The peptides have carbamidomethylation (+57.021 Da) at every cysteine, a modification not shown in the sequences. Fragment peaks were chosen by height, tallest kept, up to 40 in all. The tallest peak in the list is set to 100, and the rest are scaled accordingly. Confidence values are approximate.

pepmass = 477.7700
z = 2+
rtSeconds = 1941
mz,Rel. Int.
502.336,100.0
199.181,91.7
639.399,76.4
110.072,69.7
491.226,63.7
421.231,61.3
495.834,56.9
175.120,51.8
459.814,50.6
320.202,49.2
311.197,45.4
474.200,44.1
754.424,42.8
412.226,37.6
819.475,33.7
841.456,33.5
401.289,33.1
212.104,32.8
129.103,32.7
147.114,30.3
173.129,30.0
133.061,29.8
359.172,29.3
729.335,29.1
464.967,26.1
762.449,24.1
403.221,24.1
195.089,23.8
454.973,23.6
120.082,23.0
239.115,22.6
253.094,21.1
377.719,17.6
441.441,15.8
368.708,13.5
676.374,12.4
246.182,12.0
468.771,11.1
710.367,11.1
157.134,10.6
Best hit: ISDHTLLR
Estimated confidence: 0.90
Competing matches: none found
Theoretical neutral mass: 953.5294 Da
Source protein: Transmembrane protein 89 (TMEM89, A2RUT3)
Position in protein: 116-123
Precursor neutral mass: 953.525 Da
Ion assignments: 110.072 = immonium H, 173.129 = a2, 175.120 = y1, 239.115 = int(HT), 253.094 = int(DH), 311.197 = y5-H2O^2+, 320.202 = y5^2+, 368.708 = y6-H2O^2+, 377.719 = y6^2+, 401.289 = y3, 412.226 = y7-H2O^2+, 421.231 = y7^2+, 468.771 = p-H2O^2+, 502.336 = y4, 639.399 = y5, 754.424 = y6, 841.456 = y7

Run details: Taxon: Homo sapiens. Ion dissociation was performed by HCD.